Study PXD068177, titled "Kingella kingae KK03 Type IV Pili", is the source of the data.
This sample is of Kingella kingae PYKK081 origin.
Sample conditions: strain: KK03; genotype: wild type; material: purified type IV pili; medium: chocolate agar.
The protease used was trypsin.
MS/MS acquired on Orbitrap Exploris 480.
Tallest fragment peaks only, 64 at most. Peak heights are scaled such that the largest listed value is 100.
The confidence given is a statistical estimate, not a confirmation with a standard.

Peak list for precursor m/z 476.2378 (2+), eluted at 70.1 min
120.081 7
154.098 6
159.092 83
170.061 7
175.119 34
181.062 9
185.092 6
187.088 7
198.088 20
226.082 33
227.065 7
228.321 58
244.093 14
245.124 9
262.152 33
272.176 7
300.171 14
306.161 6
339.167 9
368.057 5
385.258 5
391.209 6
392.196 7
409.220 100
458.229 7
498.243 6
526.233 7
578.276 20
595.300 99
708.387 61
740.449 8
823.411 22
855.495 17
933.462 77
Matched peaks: 175.119 y1; 262.152 y2; 409.220 y3; 595.300 y4; 708.387 y5; 823.411 y6; 244.093 b2; 245.124 y2-NH3; 391.209 y3-H2O; 392.196 y3-NH3; 578.276 y4-NH3; 226.082 b2-H2O; 227.065 b2-NH3; 339.167 b3-H2O; 526.233 b4-NH3; 272.176 int(LW-CO); 300.171 int(LW); 120.081 Imm-F; 159.092 Imm-W
Leading candidate: QDLWFSR, probability 99%
Mods: none | Molecular formula: C44H62N12O12 | Calculated mass: 950.4610 Da | Precursor mass error: +0.0 ppm | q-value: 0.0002 | Observed mass: 950.461 Da | Residues the ladder does not order: none